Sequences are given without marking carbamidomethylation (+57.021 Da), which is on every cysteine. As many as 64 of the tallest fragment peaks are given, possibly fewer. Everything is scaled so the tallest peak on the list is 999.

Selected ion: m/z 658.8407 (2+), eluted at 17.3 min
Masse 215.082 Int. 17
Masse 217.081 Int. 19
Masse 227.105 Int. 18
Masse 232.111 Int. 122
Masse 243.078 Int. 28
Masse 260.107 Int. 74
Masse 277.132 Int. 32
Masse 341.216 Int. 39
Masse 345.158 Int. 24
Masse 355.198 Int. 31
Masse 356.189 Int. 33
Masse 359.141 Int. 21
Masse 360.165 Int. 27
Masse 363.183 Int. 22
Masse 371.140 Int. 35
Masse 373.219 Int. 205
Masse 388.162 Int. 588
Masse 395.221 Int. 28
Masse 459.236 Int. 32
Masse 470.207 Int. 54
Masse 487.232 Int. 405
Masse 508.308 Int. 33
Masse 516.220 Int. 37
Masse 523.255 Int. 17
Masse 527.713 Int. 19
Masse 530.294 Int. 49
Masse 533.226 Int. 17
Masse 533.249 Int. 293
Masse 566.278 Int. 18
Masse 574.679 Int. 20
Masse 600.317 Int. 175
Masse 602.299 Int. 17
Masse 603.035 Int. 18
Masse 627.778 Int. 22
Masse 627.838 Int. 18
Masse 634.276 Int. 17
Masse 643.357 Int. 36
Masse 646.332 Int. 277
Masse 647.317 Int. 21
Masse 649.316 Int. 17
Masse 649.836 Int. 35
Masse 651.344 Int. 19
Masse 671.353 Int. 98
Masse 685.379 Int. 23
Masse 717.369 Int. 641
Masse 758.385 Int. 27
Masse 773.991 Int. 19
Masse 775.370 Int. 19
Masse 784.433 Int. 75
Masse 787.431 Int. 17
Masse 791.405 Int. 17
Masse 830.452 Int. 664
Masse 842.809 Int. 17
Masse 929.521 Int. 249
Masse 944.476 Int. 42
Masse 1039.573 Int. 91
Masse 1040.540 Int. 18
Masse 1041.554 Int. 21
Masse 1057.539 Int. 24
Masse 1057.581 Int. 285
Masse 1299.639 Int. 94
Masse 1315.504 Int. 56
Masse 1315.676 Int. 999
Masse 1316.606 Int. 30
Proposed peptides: {"CVQVLALCPTR": "near certain"}
Modified residues: only the fixed ones
Chemical formula: C55H97N17O16S2
Calculated mass: 1315.6741 Da
Precursor error: -5.5 ppm
Backbone bonds with an ion: 7 of 10
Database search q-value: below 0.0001
Protein's organism: Akkermansia muciniphila
Peaks accounted for:
Masse 215.082 Int. 17 [?]
Masse 217.081 Int. 19 [?]
Masse 227.105 Int. 18 [?]
Masse 232.111 Int. 122 [a2]
Masse 243.078 Int. 28 [?]
Masse 260.107 Int. 74 [b2]
Masse 277.132 Int. 32 [?]
Masse 341.216 Int. 39 [internal-QVL]
Masse 345.158 Int. 24 [internal-ALC]
Masse 355.198 Int. 31 [?]
Masse 356.189 Int. 33 [y3-17]
Masse 359.141 Int. 21 [?]
Masse 360.165 Int. 27 [a3]
Masse 363.183 Int. 22 [?]
Masse 371.140 Int. 35 [b3-17]
Masse 373.219 Int. 205 [y3]
Masse 388.162 Int. 588 [b3]
Masse 395.221 Int. 28 [?]
Masse 459.236 Int. 32 [a4]
Masse 470.207 Int. 54 [b4-17]
Masse 487.232 Int. 405 [b4]
Masse 508.308 Int. 33 [?]
Masse 516.220 Int. 37 [y4-17]
Masse 523.255 Int. 17 [?]
Masse 527.713 Int. 19 [?]
Masse 530.294 Int. 49 [?]
Masse 533.226 Int. 17 [?]
Masse 533.249 Int. 293 [y4]
Masse 566.278 Int. 18 [?]
Masse 574.679 Int. 20 [?]
Masse 600.317 Int. 175 [b5]
Masse 602.299 Int. 17 [?]
Masse 603.035 Int. 18 [?]
Masse 627.778 Int. 22 [?]
Masse 627.838 Int. 18 [?]
Masse 634.276 Int. 17 [?]
Masse 643.357 Int. 36 [a6]
Masse 646.332 Int. 277 [y5]
Masse 647.317 Int. 21 [?]
Masse 649.316 Int. 17 [?]
Masse 649.836 Int. 35 [parent-18^2]
Masse 651.344 Int. 19 [?]
Masse 671.353 Int. 98 [b6]
Masse 685.379 Int. 23 [?]
Masse 717.369 Int. 641 [y6]
Masse 758.385 Int. 27 [?]
Masse 773.991 Int. 19 [?]
Masse 775.370 Int. 19 [?]
Masse 784.433 Int. 75 [b7]
Masse 787.431 Int. 17 [?]
Masse 791.405 Int. 17 [?]
Masse 830.452 Int. 664 [y7]
Masse 842.809 Int. 17 [?]
Masse 929.521 Int. 249 [y8]
Masse 944.476 Int. 42 [?]
Masse 1039.573 Int. 91 [y9-18]
Masse 1040.540 Int. 18 [?]
Masse 1041.554 Int. 21 [?]
Masse 1057.539 Int. 24 [?]
Masse 1057.581 Int. 285 [y9]
Masse 1299.639 Int. 94 [?]
Masse 1315.504 Int. 56 [?]
Masse 1315.676 Int. 999 [?]
Masse 1316.606 Int. 30 [?]

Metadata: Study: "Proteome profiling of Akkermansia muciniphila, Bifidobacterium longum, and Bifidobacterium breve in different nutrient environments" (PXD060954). The sample originates from Akkermansia muciniphila ATCC BAA-835. Recorded for this sample: strain: ATCC BAA-835; treatment: monoculture; medium: BHI base medium; material: cell pellet; time: 24 h. Proteins were proteolysed with trypsin. Note that the instrument was timsTOF Pro.